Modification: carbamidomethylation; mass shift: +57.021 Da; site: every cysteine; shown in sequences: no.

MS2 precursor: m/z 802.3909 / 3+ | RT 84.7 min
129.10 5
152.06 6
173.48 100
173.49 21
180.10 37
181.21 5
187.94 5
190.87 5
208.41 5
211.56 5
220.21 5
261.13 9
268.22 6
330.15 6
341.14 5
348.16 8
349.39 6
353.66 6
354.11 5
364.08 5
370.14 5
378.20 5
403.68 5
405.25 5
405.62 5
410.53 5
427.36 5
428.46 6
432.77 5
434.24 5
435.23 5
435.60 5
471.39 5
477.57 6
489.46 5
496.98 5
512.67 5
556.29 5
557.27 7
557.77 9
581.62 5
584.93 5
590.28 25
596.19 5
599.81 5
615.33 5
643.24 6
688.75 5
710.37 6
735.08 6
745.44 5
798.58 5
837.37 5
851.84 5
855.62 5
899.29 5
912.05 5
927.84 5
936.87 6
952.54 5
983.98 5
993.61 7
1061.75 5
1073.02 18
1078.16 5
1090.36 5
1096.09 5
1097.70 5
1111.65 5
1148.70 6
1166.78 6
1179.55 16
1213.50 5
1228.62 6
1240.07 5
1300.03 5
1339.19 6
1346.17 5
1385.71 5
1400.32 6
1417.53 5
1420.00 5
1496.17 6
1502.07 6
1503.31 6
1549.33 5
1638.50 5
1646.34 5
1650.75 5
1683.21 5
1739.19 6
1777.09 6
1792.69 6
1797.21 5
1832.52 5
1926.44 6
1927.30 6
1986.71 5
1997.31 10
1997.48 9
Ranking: {"LM(ox)SIESEHLGIPDQEYSAEIK": "90%"}
Mods: oxidation on M2 | Calculated mass: 2404.1468 Da | Error: +1.7 ppm | Intensity explained: 15% | Backbone bonds with an ion: 6 of 20 | Organism: Chlamydomonas reinhardtii | Observed mass: 2404.151 Da | Residues whose order the peaks leave open: L1-M2, I4-E5, S6-G10, P12-E15, Y16-K21
Peak annotations: 129.10 y1-H2O; 261.13 b2; 330.15 b3-H2O; 348.16 b3; 557.27 b10²⁺; 557.77 b10²⁺ M+1; 590.28 b5; 710.37 y6; 1073.02 y19²⁺; 1179.55 y10

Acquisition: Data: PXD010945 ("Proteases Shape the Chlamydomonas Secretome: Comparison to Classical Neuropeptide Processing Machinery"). The sample comes from Chlamydomonas reinhardtii. Recorded for this sample: material: soluble secretome of mating gametes; extract: SDS-PAGE gel slice, tryptic digest. Protease for the digest: trypsin. Note that the data were acquired on Orbitrap Fusion with HCD fragmentation.